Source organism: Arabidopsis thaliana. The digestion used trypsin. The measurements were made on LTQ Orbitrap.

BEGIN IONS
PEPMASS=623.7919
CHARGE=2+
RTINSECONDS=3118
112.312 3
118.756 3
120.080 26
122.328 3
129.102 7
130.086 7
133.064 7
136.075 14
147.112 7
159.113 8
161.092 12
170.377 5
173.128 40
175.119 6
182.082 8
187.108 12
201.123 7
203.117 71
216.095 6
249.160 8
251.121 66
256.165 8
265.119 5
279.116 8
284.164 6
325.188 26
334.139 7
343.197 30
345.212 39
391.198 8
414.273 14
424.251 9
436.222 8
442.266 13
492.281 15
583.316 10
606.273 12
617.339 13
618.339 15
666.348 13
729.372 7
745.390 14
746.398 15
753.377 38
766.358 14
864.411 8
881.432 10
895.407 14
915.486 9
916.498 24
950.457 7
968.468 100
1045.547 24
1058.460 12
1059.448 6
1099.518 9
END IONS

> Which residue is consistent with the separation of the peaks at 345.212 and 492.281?
Between the peaks lies a gap of 147.069, matching phenylalanine (F), for which the residue mass is 147.068.

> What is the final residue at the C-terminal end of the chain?
Lysine [K].

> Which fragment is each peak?
y1 +K 147.112, y3 +PT 345.212, y4 +F 492.281, y6 +SS 666.348, y7 +S 753.377, y8 +Q 881.432, y9 +S 968.468, y10 +M 1099.518, b2 +FM 279.116, y1-H2O 129.102, y1-NH3 130.086, y8-NH3 864.411, y9-H2O 950.457, a2 251.121, Imm-F 120.080

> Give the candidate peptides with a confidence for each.
FMSQSSSFPTK [0.99]

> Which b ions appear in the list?
b2.

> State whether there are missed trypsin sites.
Count: 0.

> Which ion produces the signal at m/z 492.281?
mz=492.281; ion=y4; description=the last 4 residues (FPTK), charge 1+

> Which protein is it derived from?
Protein WVD2-like 4 (WDL4, Q9SJ62), residues 92 to 102 (other genes whose proteins hold it: 3).